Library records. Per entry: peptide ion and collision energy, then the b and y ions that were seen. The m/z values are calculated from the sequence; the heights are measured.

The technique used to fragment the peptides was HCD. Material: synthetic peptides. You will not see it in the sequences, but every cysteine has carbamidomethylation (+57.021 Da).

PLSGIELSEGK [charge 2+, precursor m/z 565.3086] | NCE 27
mz 147.11 intensity 50 <y1>
mz 204.13 intensity 86 <y2>
mz 211.14 intensity 438 <b2>
mz 298.18 intensity 112 <b3>
mz 333.18 intensity 25 <y3>
mz 355.20 intensity 48 <b4>
mz 420.21 intensity 73 <y4>
mz 468.28 intensity 42 <b5>
mz 516.78 intensity 19 <y10++>
mz 533.29 intensity 91 <y5>
mz 597.32 intensity 34 <b6>
mz 662.34 intensity 156 <y6>
mz 775.42 intensity 47 <y7>
mz 832.44 intensity 139 <y8>
mz 919.47 intensity 1000 <y9>
mz 926.48 intensity 20 <b9>
mz 1032.56 intensity 186 <y10>

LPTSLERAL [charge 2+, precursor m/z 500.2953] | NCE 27
mz 132.10 intensity 7 <y1>
mz 203.14 intensity 4 <y2>
mz 211.14 intensity 90 <b2>
mz 301.19 intensity 4 <y5++>
mz 312.19 intensity 33 <b3>
mz 344.70 intensity 6 <y6++>
mz 359.24 intensity 18 <y3>
mz 395.23 intensity 28 <y7++>
mz 399.22 intensity 26 <b4>
mz 399.23 intensity 26 <b7++>
mz 434.75 intensity 74 <b8++>
mz 443.75 intensity 1000 <y8++>
mz 488.28 intensity 73 <y4>
mz 512.31 intensity 11 <b5>
mz 601.37 intensity 74 <y5>
mz 641.35 intensity 5 <b6>
mz 688.40 intensity 185 <y6>
mz 789.45 intensity 323 <y7>
mz 797.45 intensity 3 <b7>
mz 868.49 intensity 7 <b8>
mz 886.50 intensity 117 <y8>

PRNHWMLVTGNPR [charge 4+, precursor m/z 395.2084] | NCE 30
mz 136.59 intensity 87 <y2++>
mz 175.12 intensity 262 <y1>
mz 253.14 intensity 15 <b4++>
mz 254.16 intensity 32 <b2>
mz 272.17 intensity 690 <y2>
mz 272.65 intensity 18 <y5++>
mz 346.17 intensity 757 <b5++>
mz 368.20 intensity 33 <b3>
mz 386.21 intensity 135 <y3>
mz 398.21 intensity 67 <b10+++>
mz 411.70 intensity 1000 <b6++>
mz 443.24 intensity 438 <y4>
mz 444.24 intensity 95 <y8++>
mz 468.24 intensity 704 <b7++>
mz 505.26 intensity 350 <b4>
mz 517.77 intensity 101 <b8++>
mz 544.28 intensity 308 <y5>
mz 596.81 intensity 19 <b10++>
mz 643.35 intensity 14 <y6>
mz 691.34 intensity 85 <b5>
mz 822.38 intensity 183 <b6>
mz 935.47 intensity 85 <b7>

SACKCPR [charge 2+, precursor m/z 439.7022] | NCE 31
mz 159.08 intensity 178 <b2>
mz 175.12 intensity 270 <y1>
mz 272.17 intensity 309 <y2>
mz 280.65 intensity 106 <y4++>
mz 319.11 intensity 161 <b3>
mz 360.67 intensity 1000 <y5++>
mz 396.19 intensity 240 <y6++>
mz 432.20 intensity 530 <y3>
mz 560.30 intensity 623 <y4>
mz 720.33 intensity 602 <y5>

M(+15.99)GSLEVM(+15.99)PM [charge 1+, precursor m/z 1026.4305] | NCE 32
mz 205.06 intensity 474 <b2>
mz 247.11 intensity 1000 <y2>
mz 292.10 intensity 382 <b3>
mz 394.15 intensity 441 <y3>
mz 534.22 intensity 414 <b5>
mz 633.29 intensity 348 <b6>
mz 780.33 intensity 176 <b7>

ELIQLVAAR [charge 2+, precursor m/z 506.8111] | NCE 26
mz 175.12 intensity 98 <y1>
mz 208.63 intensity 19 <y4++>
mz 243.13 intensity 1000 <b2>
mz 246.16 intensity 210 <y2>
mz 317.19 intensity 841 <y3>
mz 329.21 intensity 217 <y6++>
mz 356.22 intensity 159 <b3>
mz 385.75 intensity 475 <y7++>
mz 416.26 intensity 846 <y4>
mz 442.29 intensity 27 <y8++>
mz 484.28 intensity 89 <b4>
mz 529.35 intensity 791 <y5>
mz 597.36 intensity 45 <b5>
mz 657.40 intensity 824 <y6>
mz 696.43 intensity 14 <b6>
mz 767.47 intensity 5 <b7>
mz 770.49 intensity 353 <y7>
mz 838.50 intensity 1 <b8>
mz 883.57 intensity 7 <y8>

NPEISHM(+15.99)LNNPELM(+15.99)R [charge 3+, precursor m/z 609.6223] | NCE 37
mz 175.12 intensity 237 <y1>
mz 212.10 intensity 281 <b2>
mz 282.64 intensity 130 <y4++>
mz 322.15 intensity 154 <y2>
mz 331.17 intensity 524 <y5++>
mz 339.66 intensity 107 <b6++>
mz 341.15 intensity 203 <b3>
mz 413.18 intensity 66 <b7++>
mz 435.24 intensity 432 <y3>
mz 445.21 intensity 19 <y7++>
mz 454.23 intensity 48 <b4>
mz 469.72 intensity 68 <b8++>
mz 526.75 intensity 73 <b9++>
mz 541.26 intensity 30 <b5>
mz 564.28 intensity 385 <y4>
mz 575.27 intensity 37 <y9++>
mz 632.29 intensity 33 <b11++>
mz 643.80 intensity 53 <y10++>
mz 661.33 intensity 1000 <y5>
mz 678.32 intensity 68 <b6>
mz 687.32 intensity 32 <y11++>
mz 775.38 intensity 162 <y6>
mz 889.42 intensity 134 <y7>
mz 1002.50 intensity 67 <y8>
mz 1052.48 intensity 53 <b9>
mz 1149.54 intensity 50 <y9>

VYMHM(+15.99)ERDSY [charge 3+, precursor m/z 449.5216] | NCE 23
mz 182.08 intensity 50 <y1>
mz 263.14 intensity 44 <b2>
mz 266.12 intensity 6 <b4++>
mz 408.66 intensity 7 <y6++>
mz 477.19 intensity 153 <y7++>
mz 539.73 intensity 9 <b8++>
mz 540.24 intensity 10 <y4>
mz 542.71 intensity 617 <y8++>
mz 583.24 intensity 33 <b9++>
mz 624.24 intensity 1000 <y9++>
mz 669.28 intensity 21 <y5>
mz 816.32 intensity 51 <y6>
mz 953.38 intensity 31 <y7>

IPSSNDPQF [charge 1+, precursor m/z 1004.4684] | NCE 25
mz 211.14 intensity 34 <b2>
mz 294.14 intensity 14 <y2>
mz 298.18 intensity 12 <b3>
mz 385.21 intensity 14 <b4>
mz 391.20 intensity 406 <y3>
mz 499.25 intensity 78 <b5>
mz 506.22 intensity 70 <y4>
mz 614.28 intensity 1000 <b6>
mz 620.27 intensity 21 <y5>
mz 707.30 intensity 32 <y6>
mz 711.33 intensity 21 <b7>
mz 794.33 intensity 39 <y7>
mz 839.39 intensity 168 <b8>
mz 891.38 intensity 262 <y8>

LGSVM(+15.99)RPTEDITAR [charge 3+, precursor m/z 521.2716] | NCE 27
mz 171.11 intensity 135 <b2>
mz 175.12 intensity 11 <y1>
mz 230.65 intensity 4 <y4++>
mz 246.16 intensity 8 <y2>
mz 258.14 intensity 37 <b3>
mz 330.68 intensity 7 <b6++>
mz 347.20 intensity 45 <y3>
mz 357.21 intensity 7 <b4>
mz 379.20 intensity 2 <b7++>
mz 429.73 intensity 7 <b8++>
mz 451.73 intensity 10 <y8++>
mz 460.29 intensity 53 <y4>
mz 504.25 intensity 4 <b5>
mz 529.78 intensity 77 <y9++>
mz 551.76 intensity 19 <b10++>
mz 575.31 intensity 39 <y5>
mz 603.30 intensity 325 <y10++>
mz 608.31 intensity 4 <b11++>
mz 652.84 intensity 147 <y11++>
mz 658.83 intensity 4 <b12++>
mz 660.35 intensity 5 <b6>
mz 694.35 intensity 4 <b13++>
mz 696.35 intensity 476 <y12++>
mz 704.36 intensity 19 <y6>
mz 724.86 intensity 1000 <y13++>
mz 805.41 intensity 5 <y7>
mz 902.46 intensity 16 <y8>
mz 987.49 intensity 2 <b9>
mz 1102.52 intensity 4 <b10>

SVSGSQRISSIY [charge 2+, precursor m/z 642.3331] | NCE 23
mz 182.08 intensity 554 <y1>
mz 187.11 intensity 495 <b2>
mz 274.14 intensity 141 <b3>
mz 295.17 intensity 290 <y2>
mz 331.16 intensity 44 <b4>
mz 382.20 intensity 70 <y3>
mz 408.22 intensity 38 <b8++>
mz 418.19 intensity 29 <b5>
mz 451.74 intensity 46 <b9++>
mz 469.23 intensity 82 <y4>
mz 477.26 intensity 176 <y8++>
mz 495.25 intensity 292 <b10++>
mz 549.28 intensity 263 <y10++>
mz 551.80 intensity 340 <b11++>
mz 598.82 intensity 37 <y11++>
mz 702.35 intensity 66 <b7>
mz 738.41 intensity 36 <y6>
mz 815.44 intensity 231 <b8>
mz 866.47 intensity 115 <y7>
mz 902.47 intensity 271 <b9>
mz 953.51 intensity 178 <y8>
mz 989.50 intensity 664 <b10>
mz 1010.53 intensity 301 <y9>
mz 1097.56 intensity 1000 <y10>
mz 1102.59 intensity 406 <b11>